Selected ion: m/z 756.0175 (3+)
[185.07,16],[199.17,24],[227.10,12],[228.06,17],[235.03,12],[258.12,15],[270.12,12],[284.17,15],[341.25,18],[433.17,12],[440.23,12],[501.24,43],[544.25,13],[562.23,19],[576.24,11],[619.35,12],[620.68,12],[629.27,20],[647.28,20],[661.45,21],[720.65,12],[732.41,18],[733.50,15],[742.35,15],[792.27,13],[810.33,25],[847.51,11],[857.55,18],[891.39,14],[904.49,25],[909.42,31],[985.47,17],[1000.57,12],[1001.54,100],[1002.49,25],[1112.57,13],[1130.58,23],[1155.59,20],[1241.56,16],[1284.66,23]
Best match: DGSC[Carbamidomethyl]GVAYVVQEPGDYEVSVK[Label:13C(6)15N(2)]
Certainty: 0.99
Chemical formula: C91[13C]6H148N22[15N]2O36S
Calculated monoisotopic mass: 2265.0351 Da
Species: Homo sapiens
Measured neutral mass: 2265.031 Da
Matched peaks: y3 (341.25) | y4 (440.23) | y9 2+ (501.24) | b6 (576.24) | b7-H2O (629.27) | b7 (647.28) | y6 (732.41) | b8-H2O (792.27) | b8 (810.33) | y7 (847.51) | b9-H2O (891.39) | y8 (904.49) | b9 (909.42) | y9 (1001.54) | y9 M+1 (1002.49) | y10-H2O (1112.57) | y10 (1130.58) | y11-NH3 (1241.56)

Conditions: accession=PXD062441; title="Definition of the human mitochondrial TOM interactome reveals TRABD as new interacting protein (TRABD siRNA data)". The sample was sourced from Homo sapiens. The enzyme used for digestion was trypsin. Peptides were fragmented with HCD and the spectra were recorded on Orbitrap Ascend. Expect fragment mass errors of up to 0.5 m/z.